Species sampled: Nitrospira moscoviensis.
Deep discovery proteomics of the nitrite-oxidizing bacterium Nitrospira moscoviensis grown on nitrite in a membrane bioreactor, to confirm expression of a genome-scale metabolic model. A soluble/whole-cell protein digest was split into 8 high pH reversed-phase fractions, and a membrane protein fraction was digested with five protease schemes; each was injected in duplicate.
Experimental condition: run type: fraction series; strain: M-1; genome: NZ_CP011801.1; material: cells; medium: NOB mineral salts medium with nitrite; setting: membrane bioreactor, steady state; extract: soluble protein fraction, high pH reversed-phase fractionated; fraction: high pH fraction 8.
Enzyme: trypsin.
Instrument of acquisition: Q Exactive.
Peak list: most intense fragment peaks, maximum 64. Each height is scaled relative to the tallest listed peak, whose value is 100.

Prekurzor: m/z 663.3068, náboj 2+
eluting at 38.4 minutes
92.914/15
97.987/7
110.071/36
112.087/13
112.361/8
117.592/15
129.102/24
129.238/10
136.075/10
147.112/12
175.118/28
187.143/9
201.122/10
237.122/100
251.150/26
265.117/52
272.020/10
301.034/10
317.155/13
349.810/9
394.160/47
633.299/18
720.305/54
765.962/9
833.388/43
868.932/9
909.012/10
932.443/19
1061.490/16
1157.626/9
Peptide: TYEVLGC[Carbamidomethyl]EGAAR (prob. 0.90)
Mods: carbamidomethylation on C7; Elemental formula: C55H88N16O20S; Precursor error: -6.9 ppm; Matched intensity: 56%; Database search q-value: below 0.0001
Explained peaks: y1 175.118; y7 720.305; y8 833.388; y10 1061.490; b2 265.117; b3 394.160; a2 237.122; Imm-R-NH3 112.087; Imm-Y 136.075